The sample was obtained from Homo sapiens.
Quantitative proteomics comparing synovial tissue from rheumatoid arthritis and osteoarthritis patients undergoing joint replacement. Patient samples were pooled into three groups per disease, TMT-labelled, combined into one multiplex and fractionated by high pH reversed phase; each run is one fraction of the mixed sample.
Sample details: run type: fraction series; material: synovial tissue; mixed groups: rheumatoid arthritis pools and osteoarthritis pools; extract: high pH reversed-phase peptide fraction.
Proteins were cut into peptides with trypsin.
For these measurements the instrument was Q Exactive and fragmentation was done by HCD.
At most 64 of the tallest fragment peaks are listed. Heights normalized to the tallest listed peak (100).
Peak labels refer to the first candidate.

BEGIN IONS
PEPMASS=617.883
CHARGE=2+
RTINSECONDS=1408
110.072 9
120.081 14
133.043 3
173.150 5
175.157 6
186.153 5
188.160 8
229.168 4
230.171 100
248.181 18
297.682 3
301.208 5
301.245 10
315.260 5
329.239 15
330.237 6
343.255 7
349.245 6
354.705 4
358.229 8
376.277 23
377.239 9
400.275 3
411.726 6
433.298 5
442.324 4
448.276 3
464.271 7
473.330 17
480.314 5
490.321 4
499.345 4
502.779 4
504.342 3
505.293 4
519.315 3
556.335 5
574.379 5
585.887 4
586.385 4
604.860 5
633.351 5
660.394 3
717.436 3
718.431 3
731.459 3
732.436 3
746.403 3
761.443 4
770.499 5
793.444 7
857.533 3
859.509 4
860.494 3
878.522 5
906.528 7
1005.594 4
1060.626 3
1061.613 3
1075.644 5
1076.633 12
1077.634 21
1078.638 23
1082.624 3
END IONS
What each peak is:
- 376.277: y1
- 793.444: y5
- 906.528: y6
- 329.239: b1
- 442.324: b2
- 499.345: b3
- 746.403: b5
- 301.245: a1
- 133.043: imm C(cam)
- 230.171: whole tag
Ranking:
1) [TMT6plex]-VIGSC[Carbamidomethyl]IK[TMT6plex] (confidence 0.90)
PTMs: a TMT 6/10/11-plex tag on the N-terminus, carbamidomethylation on C5 and a TMT 6/10/11-plex tag on K7; Calculated monoisotopic mass: 1233.7521 Da; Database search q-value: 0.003; Cleavage: one end was not made by the enzyme; Residues whose order the peaks leave open: S4-C5